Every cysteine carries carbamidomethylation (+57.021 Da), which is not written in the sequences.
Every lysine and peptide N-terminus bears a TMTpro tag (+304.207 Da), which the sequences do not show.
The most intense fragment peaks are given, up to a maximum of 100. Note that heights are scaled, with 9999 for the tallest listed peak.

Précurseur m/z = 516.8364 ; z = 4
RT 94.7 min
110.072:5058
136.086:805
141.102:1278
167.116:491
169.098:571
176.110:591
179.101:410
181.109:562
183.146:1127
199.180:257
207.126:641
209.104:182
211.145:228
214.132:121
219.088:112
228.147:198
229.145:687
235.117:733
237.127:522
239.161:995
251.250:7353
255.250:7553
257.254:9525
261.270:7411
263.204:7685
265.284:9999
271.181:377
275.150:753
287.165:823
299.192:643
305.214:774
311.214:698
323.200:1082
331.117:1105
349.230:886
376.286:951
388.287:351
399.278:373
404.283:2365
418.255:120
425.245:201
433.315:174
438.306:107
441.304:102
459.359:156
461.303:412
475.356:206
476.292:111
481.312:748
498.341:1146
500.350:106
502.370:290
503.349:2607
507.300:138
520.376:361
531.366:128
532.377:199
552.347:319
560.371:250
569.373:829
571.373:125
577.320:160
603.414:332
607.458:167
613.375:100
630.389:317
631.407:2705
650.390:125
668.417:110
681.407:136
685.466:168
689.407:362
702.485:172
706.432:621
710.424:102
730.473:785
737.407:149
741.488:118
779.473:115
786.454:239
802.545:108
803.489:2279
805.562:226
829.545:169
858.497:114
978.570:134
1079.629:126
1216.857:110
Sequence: VVQVVKPHAPLIR
Estimated confidence: 99%
Modified residues: only the fixed ones; Elemental formula: C84[13C]14H168N22[15N]4O21; Precursor error: -3.1 ppm; Explained intensity: 24%; From protein: 28S ribosomal protein S36, mitochondrial (Kgd4, A0A8C2MFV4); Residues: 12-24
Fragment annotation:
imm H	110.072
tag ion	305.214
a1	376.286
b1	404.283
a2	475.356
y4-NH3	481.312
y4	498.341
b2	503.349
y5-NH3	552.347
y5	569.373
a3	603.414
b3	631.407
y6-NH3	689.407
a4	702.485
y6	706.432
b4	730.473
y7-NH3	786.454
y7	803.489
b5	829.545

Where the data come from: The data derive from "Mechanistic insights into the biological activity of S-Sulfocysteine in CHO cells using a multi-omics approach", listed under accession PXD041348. The sample analysed here came from Cricetulus griseus. Experimental condition: run type: fraction series; strain: CHO-K1 GS; material: cells; extract: tryptic peptides, high pH reversed-phase fraction; fraction: fraction 4. Protein cleavage by trypsin. Instrument = timsTOF Pro.